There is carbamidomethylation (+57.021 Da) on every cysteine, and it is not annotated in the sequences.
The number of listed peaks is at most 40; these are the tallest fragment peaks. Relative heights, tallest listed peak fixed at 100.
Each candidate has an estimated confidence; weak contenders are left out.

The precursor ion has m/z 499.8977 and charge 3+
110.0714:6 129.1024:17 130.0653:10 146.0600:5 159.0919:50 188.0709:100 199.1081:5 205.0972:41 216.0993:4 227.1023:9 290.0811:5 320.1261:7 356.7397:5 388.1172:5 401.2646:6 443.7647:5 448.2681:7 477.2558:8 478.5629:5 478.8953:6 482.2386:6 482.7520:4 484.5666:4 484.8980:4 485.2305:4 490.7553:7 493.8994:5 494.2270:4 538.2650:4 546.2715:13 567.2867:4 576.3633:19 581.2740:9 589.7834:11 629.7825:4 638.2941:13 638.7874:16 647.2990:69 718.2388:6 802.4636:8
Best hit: RYKKPECQ(deam)SDW
Estimated probability: 0.95
Modifications: deamidation on Q8; Chemical formula: C65H96N18O21S; Theoretical neutral mass: 1496.6718 Da; Error: -0.4 ppm; Intensity explained: 57%; Protein match: Antileukoproteinase (SLPI, P03973); Species: Homo sapiens; Precursor neutral mass: 1496.671 Da; Residues the ladder does not order: R1-K3, P5-E6, C7-Q8
Explained peaks: {"159.0919": "imm W", "199.1081": "PE-CO internal", "205.0972": "y(1)", "227.1023": "PE internal", "290.0811": "EC internal", "320.1261": "y(2)", "448.2681": "b(3)", "493.8994": "precursor-H2O+++", "494.2270": "precursor-NH3+++", "546.2715": "b(8)++", "576.3633": "b(4)", "581.2740": "b(9)-NH3++", "589.7834": "b(9)++", "638.2941": "b(10)-H2O++", "638.7874": "b(10)-NH3++", "647.2990": "b(10)++", "718.2388": "PECQ(deam)SD internal", "802.4636": "b(6)"}

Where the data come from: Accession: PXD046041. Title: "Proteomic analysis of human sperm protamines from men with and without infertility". Sample origin: Homo sapiens. The sample: material: sperm; extract: acid-extracted protamines, gel bands of protamine 1 and 2. For digestion, chymotrypsin was used. The instrument used was Orbitrap Fusion Lumos.